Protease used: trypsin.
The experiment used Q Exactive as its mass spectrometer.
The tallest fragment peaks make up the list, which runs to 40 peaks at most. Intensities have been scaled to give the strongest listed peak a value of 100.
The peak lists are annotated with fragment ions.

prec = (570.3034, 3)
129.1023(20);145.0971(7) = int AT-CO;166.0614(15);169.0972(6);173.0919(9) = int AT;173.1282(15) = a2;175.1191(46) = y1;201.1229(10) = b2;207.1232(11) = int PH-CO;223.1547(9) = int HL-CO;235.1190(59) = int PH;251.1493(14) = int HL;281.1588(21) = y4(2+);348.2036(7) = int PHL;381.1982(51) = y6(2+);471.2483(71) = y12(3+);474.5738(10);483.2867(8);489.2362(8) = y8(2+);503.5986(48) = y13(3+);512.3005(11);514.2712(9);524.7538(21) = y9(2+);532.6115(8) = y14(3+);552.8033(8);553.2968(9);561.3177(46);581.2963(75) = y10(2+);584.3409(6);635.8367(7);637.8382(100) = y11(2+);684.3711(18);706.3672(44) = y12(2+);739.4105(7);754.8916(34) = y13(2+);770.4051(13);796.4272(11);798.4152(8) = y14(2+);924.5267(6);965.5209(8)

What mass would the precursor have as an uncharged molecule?
It comes to 1707.888 Da, via (m/z − 1.00728) × 3.

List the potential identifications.
#1 ISPHLLATDAETRER (confidence 99%)